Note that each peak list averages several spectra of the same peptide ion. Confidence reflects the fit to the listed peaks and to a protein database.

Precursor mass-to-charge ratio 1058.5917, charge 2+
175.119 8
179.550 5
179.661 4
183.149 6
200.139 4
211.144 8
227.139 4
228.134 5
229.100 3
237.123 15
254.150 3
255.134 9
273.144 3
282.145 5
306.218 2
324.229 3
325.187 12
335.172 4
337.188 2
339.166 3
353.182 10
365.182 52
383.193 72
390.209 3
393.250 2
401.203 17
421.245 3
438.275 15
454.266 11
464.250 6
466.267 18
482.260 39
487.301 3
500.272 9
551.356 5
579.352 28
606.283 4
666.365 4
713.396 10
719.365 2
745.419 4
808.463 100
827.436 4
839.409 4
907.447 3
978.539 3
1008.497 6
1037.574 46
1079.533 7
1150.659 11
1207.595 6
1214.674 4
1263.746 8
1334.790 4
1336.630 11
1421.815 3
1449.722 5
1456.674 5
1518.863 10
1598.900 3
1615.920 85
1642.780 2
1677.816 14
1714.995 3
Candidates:
1. [Propionamide]-TTQVPPSALLPLNPEQLAR 0.99
Molecular formula: C94H158N26O29
Explained intensity: 50%
From protein: Sulfite reductase [NADPH] flavoprotein alpha-component (cysJ, P38038)
Residues: 2-20
Ions assigned:
175.119 8 y1
179.550 5 ?
179.661 4 ?
183.149 6 ?
200.139 4 ?
211.144 8 ?
227.139 4 ?
228.134 5 ?
229.100 3 ?
237.123 15 ?
254.150 3 ?
255.134 9 ?
273.144 3 ?
282.145 5 internal-PPS
306.218 2 ?
324.229 3 internal-LLP
325.187 12 internal-QVP
335.172 4 ?
337.188 2 ?
339.166 3 ?
353.182 10 internal-PPSA
365.182 52 ?
383.193 72 ?
390.209 3 ?
393.250 2 ?
401.203 17 ?
421.245 3 ?
438.275 15 internal-LPLN
454.266 11 ?
464.250 6 ?
466.267 18 internal-PPSAL
482.260 39 ?
487.301 3 y4
500.272 9 ?
551.356 5 ?
579.352 28 internal-PPSALL
606.283 4 ?
666.365 4 ?
713.396 10 y6
719.365 2 ?
745.419 4 ?
808.463 100 y15(2+)
827.436 4 y7
839.409 4 ?
907.447 3 ?
978.539 3 ?
1008.497 6 ?
1037.574 46 y9
1079.533 7 ?
1150.659 11 y10
1207.595 6 ?
1214.674 4 ?
1263.746 8 y11
1334.790 4 y12
1336.630 11 ?
1421.815 3 y13
1449.722 5 ?
1456.674 5 ?
1518.863 10 y14
1598.900 3 y15-17
1615.920 85 y15
1642.780 2 ?
1677.816 14 ?
1714.995 3 y16

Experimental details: Taxonomy: Escherichia coli. Fragmentation mode: HCD.